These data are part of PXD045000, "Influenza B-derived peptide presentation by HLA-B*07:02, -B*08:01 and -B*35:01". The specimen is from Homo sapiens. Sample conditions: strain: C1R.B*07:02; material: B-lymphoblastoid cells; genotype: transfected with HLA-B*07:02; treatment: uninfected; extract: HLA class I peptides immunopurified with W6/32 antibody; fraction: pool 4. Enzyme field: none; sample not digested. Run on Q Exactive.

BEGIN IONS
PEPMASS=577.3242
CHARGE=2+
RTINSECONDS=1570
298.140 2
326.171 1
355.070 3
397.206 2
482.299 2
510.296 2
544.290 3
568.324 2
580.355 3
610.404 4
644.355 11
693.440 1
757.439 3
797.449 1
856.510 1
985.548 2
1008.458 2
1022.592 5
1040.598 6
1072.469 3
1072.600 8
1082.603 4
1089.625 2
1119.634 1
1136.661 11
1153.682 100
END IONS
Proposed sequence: APEVLPKPRM[+15.9949] - 0.99
Calculated mass: 1152.6325 Da; Precursor mass error: +1.2 ppm; Share of listed intensity explained: 18%; Taxon: Homo sapiens; Order not shown by the fragments: P6-M10
Ions assigned:
* 644.36 = y5
* 1082.60 = y9
* 580.36 = y5-64
* 757.44 = y6
* 397.21 = b4
* 298.14 = b3
* 510.30 = b5
* 985.55 = y8
* 482.30 = a5
* 693.44 = y6-64
* 856.51 = y7